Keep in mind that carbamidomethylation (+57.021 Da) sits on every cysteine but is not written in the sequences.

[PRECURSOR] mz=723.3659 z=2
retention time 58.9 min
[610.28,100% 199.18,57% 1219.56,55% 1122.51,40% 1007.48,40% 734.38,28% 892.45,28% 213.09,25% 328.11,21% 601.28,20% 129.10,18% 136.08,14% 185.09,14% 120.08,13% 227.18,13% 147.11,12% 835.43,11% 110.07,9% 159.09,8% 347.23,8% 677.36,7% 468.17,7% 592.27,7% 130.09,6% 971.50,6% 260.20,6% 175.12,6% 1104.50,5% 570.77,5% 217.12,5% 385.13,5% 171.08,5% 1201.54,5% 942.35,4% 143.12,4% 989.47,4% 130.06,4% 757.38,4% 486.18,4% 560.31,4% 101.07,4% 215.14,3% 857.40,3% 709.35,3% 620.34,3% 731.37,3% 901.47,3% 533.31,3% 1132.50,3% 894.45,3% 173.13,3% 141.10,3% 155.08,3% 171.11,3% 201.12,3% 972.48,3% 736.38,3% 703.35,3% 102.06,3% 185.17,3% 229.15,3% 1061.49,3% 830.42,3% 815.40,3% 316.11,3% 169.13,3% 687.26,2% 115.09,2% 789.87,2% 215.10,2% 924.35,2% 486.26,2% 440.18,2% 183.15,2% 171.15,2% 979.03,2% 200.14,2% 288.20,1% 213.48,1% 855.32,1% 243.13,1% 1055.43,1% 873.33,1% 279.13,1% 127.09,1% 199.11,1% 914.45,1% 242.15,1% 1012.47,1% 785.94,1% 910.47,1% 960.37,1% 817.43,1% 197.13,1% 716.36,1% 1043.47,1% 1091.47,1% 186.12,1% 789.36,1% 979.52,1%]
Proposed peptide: LIPDN[Deamidated]GTGGSWSLK, near certain
Chemical formula: C64H100N16O22; Error: -1.8 ppm; Matched intensity: 72%; Backbone bonds with an ion: 12 of 13; Organism: Homo sapiens
Fragment assignments: y1-H2O = 129.10 | y1-NH3 = 130.09 | y1 = 147.11 | imm W = 159.09 | int(SL-CO) = 173.13 | int(PD-CO) = 185.09 | a2 = 199.18 | int(SL) = 201.12 | int(PD) = 213.09 | b2 = 227.18 | y2 = 260.20 | int(PDN[Deamidated]) = 328.11 | y3 = 347.23 | int(PDN[Deamidated]G) = 385.13 | int(PDN[Deamidated]GT) = 486.18 | y4 = 533.31 | y12-H2O 2+ = 601.28 | y12 2+ = 610.28 | y5 = 620.34 | y6 = 677.36 | y7 = 734.38 | y8 = 835.43 | y9 = 892.45 | y10-H2O = 989.47 | y10 = 1007.48 | y11-H2O = 1104.50 | y11 = 1122.51 | y12-H2O = 1201.54 | y12 = 1219.56

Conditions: The sample was taken from Homo sapiens. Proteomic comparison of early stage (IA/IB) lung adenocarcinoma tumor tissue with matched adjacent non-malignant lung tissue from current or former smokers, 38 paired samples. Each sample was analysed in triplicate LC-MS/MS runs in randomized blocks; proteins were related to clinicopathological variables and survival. Sample conditions: material: lung tissue; clinical group: adjacent non-malignant lung tissue; method: nanoLC-MS/MS, Q Exactive Plus, data-dependent, label-free. Peptide fragmentation: HCD.